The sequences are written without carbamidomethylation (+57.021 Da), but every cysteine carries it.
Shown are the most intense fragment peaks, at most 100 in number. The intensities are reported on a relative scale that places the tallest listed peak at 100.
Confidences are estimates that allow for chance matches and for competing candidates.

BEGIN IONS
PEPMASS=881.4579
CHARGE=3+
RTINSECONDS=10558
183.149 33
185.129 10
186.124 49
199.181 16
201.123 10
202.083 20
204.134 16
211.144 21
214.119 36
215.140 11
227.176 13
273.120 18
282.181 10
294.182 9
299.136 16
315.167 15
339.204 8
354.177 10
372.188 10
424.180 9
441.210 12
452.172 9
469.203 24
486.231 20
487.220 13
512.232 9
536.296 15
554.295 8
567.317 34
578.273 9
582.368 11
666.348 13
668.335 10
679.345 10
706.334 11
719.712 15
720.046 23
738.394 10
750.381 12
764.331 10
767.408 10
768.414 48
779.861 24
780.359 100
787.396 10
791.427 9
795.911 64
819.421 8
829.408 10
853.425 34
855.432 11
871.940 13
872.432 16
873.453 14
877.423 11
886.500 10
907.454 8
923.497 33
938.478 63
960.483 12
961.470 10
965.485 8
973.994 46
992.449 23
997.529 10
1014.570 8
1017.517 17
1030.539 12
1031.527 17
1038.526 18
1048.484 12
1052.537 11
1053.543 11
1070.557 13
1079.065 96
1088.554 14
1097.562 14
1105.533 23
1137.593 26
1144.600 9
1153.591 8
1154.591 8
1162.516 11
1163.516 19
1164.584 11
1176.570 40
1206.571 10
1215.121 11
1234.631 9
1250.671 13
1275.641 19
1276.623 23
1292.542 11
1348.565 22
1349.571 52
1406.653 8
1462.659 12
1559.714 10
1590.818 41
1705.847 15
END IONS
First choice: no reliable match
Neutral mass: 2641.352 Da

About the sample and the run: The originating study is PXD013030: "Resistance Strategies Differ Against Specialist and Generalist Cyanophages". Recorded for this sample: organism: Synechococcus; treatment: cyanophage infection. The digestion used trypsin. Precursors were fragmented using HCD; instrument: Q Exactive.